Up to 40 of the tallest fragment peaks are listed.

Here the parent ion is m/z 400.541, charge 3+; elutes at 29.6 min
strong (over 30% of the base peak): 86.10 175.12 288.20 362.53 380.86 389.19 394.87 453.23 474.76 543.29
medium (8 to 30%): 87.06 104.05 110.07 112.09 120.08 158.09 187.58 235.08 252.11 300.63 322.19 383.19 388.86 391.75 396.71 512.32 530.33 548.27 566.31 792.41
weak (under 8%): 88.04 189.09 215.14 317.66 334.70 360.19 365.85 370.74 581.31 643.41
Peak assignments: y8+++ 362.53, Imm-L/I 86.10, y7++ 474.76, y1 175.12, parent-NH3+++ 394.87, y3 453.23, y8++ 543.29, Imm-H 110.07, a1 87.06, y2 322.19, y6 792.41, y4 566.31, Imm-F 120.08, Imm-R-NH3 112.09, y1-NH3 158.09, Imm-M 104.05, b2-NH3 235.08, b2 252.11, y6++ 396.71, b5++ 317.66
Candidate: NHRPEIMFR
Posterior probability: 99%
Other possibilities: none
Chemical formula: C52H82N18O13S
Monoisotopic mass: 1198.6029 Da
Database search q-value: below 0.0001
Protein: Aspartate--tRNA(Asp/Asn) ligase (aspS, A1B431)
Position in protein: 494-502
Organism: Paracoccus denitrificans

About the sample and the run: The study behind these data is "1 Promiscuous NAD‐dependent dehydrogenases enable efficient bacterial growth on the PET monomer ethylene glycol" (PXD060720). Species sampled: Paracoccus denitrificans SD1. Recorded for this sample: material: cells. Cleavage enzyme: trypsin. MS instrument: Orbitrap Exploris 480 | fragmentation: HCD.